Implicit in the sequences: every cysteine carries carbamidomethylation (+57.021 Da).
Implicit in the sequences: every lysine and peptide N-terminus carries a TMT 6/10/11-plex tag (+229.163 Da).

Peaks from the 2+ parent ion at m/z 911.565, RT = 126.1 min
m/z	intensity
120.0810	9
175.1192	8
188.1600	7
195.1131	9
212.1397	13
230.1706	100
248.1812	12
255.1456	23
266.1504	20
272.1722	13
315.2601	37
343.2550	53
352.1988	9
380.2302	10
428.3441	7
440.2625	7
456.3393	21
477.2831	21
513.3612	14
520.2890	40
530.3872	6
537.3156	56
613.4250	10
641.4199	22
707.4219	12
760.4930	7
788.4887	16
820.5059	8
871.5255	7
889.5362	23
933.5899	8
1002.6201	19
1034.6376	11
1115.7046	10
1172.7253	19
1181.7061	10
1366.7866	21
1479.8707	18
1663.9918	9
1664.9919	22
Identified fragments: 175.1192 y1 +R, 272.1722 y2 +P, 440.2625 y4 +PA, 537.3156 y5 +P, 707.4219 y7 +GI, 820.5059 y8 +I, 933.5899 y9 +L, 1034.6376 y10 +T, 1181.7061 y11 +F, 1366.7866 y13 +GQ, 1479.8707 y14 +L, 343.2550 b1 +L, 456.3393 b2 +L, 513.3612 b3 +G, 641.4199 b4 +Q, 788.4887 b5 +F, 889.5362 b6 +T, 1002.6201 b7 +L, 1115.7046 b8 +I, 1172.7253 b9 +G, 255.1456 y2-NH3, 520.2890 y5-NH3, 871.5255 b6-H2O, 315.2601 a1, 428.3441 a2, 613.4250 a4, 760.4930 a5, 195.1131 int. PP, 266.1504 int. PPA, 120.0810 imm. F, 230.1706 tag ion
Best match: LLGQFTLIGIPPAPR 99%
Mods: only the fixed ones
Explained intensity: 85%
Source protein: Stress-70 protein, mitochondrial (Hspa9, P38647)
Species: Mus musculus
Precursor neutral mass: 1821.115 Da

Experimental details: Species sampled: Mus musculus. Conditions of this sample: material: spinal cord, Triton X-100 insoluble fraction; extract: 0.5% Triton X-100 insoluble fraction. The digestion used trypsin. Instrument of acquisition: Orbitrap Fusion Lumos.